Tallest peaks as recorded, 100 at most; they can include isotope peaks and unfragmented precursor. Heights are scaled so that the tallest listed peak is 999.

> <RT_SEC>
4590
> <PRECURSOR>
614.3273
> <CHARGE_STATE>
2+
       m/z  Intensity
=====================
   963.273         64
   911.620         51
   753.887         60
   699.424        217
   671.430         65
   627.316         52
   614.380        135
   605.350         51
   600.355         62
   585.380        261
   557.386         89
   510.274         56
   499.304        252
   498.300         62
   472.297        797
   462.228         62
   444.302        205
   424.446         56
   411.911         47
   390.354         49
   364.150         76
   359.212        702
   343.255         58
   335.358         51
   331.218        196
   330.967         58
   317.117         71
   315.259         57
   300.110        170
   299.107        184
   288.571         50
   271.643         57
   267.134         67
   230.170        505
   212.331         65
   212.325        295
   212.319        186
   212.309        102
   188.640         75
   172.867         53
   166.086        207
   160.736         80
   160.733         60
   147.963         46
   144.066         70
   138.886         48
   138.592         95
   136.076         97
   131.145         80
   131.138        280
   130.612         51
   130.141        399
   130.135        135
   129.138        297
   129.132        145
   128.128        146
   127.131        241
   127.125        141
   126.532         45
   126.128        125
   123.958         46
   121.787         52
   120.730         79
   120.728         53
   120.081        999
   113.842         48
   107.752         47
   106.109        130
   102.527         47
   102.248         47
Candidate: (tmt)-ELINFDTF
Conf.: 99%
Molecular formula: C55[13C]4H87N10[15N]O17; Calculated mass: 1226.6386 Da; Intensity explained: 63%; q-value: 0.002; Organism: Drosophila melanogaster; Cleavage: one end was not made by the enzyme
Annotation:
- immonium F, 120.081
- reporter ion, 126.128
- reporter ion, 127.125
- reporter ion, 127.131
- reporter ion, 128.128
- reporter ion, 129.132
- reporter ion, 129.138
- reporter ion, 130.135
- reporter ion, 130.141
- reporter ion, 131.138
- reporter ion, 131.145
- y1, 166.086
- tag ion, 230.170
- y2, 267.134
- a1, 331.218
- b1, 359.212
- y3-H2O, 364.150
- a2, 444.302
- b2, 472.297
- a3, 557.386
- b3, 585.380
- a4, 671.430
- b4, 699.424

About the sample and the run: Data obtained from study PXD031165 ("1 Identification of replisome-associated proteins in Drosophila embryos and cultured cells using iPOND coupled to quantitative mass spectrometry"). Source species: Drosophila melanogaster. The proteins had been digested by trypsin. Fragmentation | HCD.